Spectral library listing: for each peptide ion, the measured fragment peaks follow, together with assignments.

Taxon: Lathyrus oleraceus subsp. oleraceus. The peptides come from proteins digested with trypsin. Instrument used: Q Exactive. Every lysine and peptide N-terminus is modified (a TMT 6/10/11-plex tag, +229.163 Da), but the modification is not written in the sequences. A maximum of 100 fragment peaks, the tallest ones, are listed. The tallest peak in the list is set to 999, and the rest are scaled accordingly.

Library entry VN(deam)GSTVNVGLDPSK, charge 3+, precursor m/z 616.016
110.071 (56)
120.081 (36)
136.076 (45)
141.102 (14)
143.118 (49) internal GL-CO
167.082 (15) internal PS-H2O
169.097 (29)
171.113 (32) internal GL
173.128 (15)
173.150 (28)
175.119 (58)
185.092 (38) internal PS
186.124 (61) internal VN-CO
186.153 (19)
188.160 (16)
197.092 (17)
212.103 (16)
213.087 (14) internal DP
214.118 (90) internal VN
230.170 (394) whole tag
247.197 (20)
253.248 (528)
255.251 (418)
257.260 (266)
259.267 (187)
271.140 (19) internal NVG
286.140 (16) internal GLD
301.243 (73) a1
305.146 (20)
313.186 (30) internal VNV
313.243 (14)
315.177 (14)
320.679 (19)
322.184 (15)
329.238 (146) b1
331.218 (13)
343.254 (16)
345.198 (13)
347.249 (27)
358.230 (13)
359.211 (36)
376.275 (275) y1
405.239 (18)
416.234 (42)
444.265 (515) b2
445.298 (19) y2-H2O
457.326 (15)
462.304 (15)
463.308 (376) y2
473.292 (39) a3
475.271 (50)
485.255 (14)
488.267 (33)
489.359 (30)
500.302 (17)
501.287 (92) b3
503.266 (122)
505.296 (16)
512.338 (13)
517.282 (20)
542.354 (31) y3-H2O
543.332 (42) y3-NH3
545.276 (68)
549.413 (27)
559.358 (25)
560.360 (999) y3
570.309 (55) b4-H2O
573.356 (18)
588.315 (100) b4
588.361 (51)
591.291 (13)
601.350 (42)
606.344 (32)
621.396 (60)
625.349 (16)
641.400 (15)
645.339 (43)
653.345 (69)
661.371 (65) a5
671.356 (309) b5-H2O
674.355 (18)
675.387 (102) y4
689.366 (309) b5
714.436 (17)
715.453 (17)
724.418 (55)
744.407 (23)
760.439 (114) a6
770.424 (78) b6-H2O
788.434 (168) b6
845.493 (43) y6
857.458 (21)
874.481 (44) a7
902.478 (391) b7
1001.546 (16) b8
1041.540 (16) b9-NH3
1058.570 (52) b9
1077.565 (22)
1229.705 (36)
1231.682 (24)
ID confidence: secure, 99%

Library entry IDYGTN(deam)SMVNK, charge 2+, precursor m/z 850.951
136.076 (10) imm Y
158.135 (11)
173.150 (38)
175.156 (14)
186.153 (44)
188.160 (40)
229.167 (33)
229.186 (13)
230.170 (880) whole tag
251.102 (22)
253.248 (999)
255.253 (856)
257.261 (622)
259.268 (410)
313.244 (18)
315.259 (170) a1
332.194 (11)
334.106 (12) internal N(deam)SM
335.203 (16)
343.254 (131) b1
351.311 (22)
360.281 (20)
376.275 (145) y1
386.296 (36)
457.278 (18)
458.281 (479) b2
473.293 (38) y2-NH3
490.319 (180) y2
589.388 (77) y3
593.350 (66) a3
621.344 (75) b3
652.344 (16)
678.366 (67) b4
720.428 (50) y4
735.383 (13)
751.416 (46) a5
761.403 (17) b5-H2O
779.413 (39) b5
789.448 (11) y5-H2O
790.435 (17) y5-NH3
796.432 (11)
797.424 (47)
807.459 (285) y5
822.454 (13)
833.441 (12)
876.421 (12)
894.440 (245) b6
905.463 (16) y6-NH3
922.485 (75) y6
953.480 (13) a7
963.463 (20) b7-H2O
981.475 (71) b7
1023.528 (15) y7
1066.507 (14)
1080.560 (41) y8
1084.514 (40) a8
1094.510 (17) b8-H2O
1112.518 (40) b8
1183.588 (12) a9
1211.583 (14) b9
1243.618 (40) y9
1325.628 (12) b10
1326.616 (12)
1343.638 (17)
1358.648 (39) y10
1527.760 (11)
1543.762 (35)
1545.780 (43)
1699.891 (36)
ID confidence: secure, 99%